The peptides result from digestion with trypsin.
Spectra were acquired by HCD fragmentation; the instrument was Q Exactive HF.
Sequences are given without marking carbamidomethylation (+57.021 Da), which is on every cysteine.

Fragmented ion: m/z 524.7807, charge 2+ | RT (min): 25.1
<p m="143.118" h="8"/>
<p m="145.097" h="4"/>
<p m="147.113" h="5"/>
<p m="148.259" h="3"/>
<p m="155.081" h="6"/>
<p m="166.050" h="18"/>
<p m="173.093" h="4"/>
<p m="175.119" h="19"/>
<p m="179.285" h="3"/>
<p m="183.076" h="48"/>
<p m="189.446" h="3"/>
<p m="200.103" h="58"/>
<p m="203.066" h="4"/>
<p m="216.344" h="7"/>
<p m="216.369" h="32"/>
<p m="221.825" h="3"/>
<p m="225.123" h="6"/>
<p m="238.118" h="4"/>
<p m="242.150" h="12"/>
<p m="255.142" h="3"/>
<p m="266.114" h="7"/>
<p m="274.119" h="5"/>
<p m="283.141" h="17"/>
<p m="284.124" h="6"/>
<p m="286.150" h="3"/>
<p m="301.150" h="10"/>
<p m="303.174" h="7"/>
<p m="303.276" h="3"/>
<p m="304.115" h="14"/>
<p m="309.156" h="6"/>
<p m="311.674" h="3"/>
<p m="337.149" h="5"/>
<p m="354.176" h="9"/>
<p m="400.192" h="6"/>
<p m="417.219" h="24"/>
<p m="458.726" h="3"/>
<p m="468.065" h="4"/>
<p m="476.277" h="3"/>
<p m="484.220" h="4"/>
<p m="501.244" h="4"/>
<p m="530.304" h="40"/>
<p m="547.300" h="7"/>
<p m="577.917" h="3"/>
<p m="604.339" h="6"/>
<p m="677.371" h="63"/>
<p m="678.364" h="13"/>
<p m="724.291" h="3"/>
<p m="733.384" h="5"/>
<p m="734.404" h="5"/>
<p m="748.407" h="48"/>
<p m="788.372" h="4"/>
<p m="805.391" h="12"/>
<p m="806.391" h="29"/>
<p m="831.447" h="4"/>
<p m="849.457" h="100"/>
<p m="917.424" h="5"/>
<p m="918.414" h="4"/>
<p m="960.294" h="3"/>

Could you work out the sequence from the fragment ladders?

Precursor: m/z 524.7807; charge: 2+; neutral mass: 1047.547 Da.

We read the y series from the C-terminus, starting from water plus a proton (19.018):
y1 175.119: +156.101 = R
y2 303.174: +128.055 = Q
y3 417.219: +114.045 = N
y4 530.304: +113.085 = L/I
y5 677.371: +147.067 = F
y6 748.407: +71.036 = A
y7 849.457: +101.050 = T
Remainder from the last y ion to MH+: 199.10 = possibly A + Q (order not shown)

Here is the b series, read from the N-terminus and starting from a proton (1.007):
b2 200.103: +199.096 = possibly A + Q (order not shown)
b3 301.150: +101.047 = T

So far the sequence reads (199.096 Da)TAFLNQR, with masses in place of the unread parts. Leu and Ile weigh the same, so both are written L.

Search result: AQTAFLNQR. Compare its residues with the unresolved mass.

AQ weighs 199.096, for the gap of 199.096.
Calculated mass 1047.546 Da; observed 1047.547 Da.

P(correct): 0.99
Marked peaks: 145.097 [internal TA-CO], 155.081 [internal TA-H2O], 173.093 [internal TA], 175.119 [y(1)], 183.076 [b(2)-NH3], 200.103 [b(2)], 283.141 [b(3)-H2O], 284.124 [b(3)-NH3], 286.150 [y(2)-NH3], 301.150 [b(3)], 303.174 [y(2)], 354.176 [b(4)-H2O], 400.192 [y(3)-NH3], 417.219 [y(3)], 501.244 [b(5)-H2O], 530.304 [y(4)], 677.371 [y(5)], 748.407 [y(6)], 831.447 [y(7)-H2O], 849.457 [y(7)]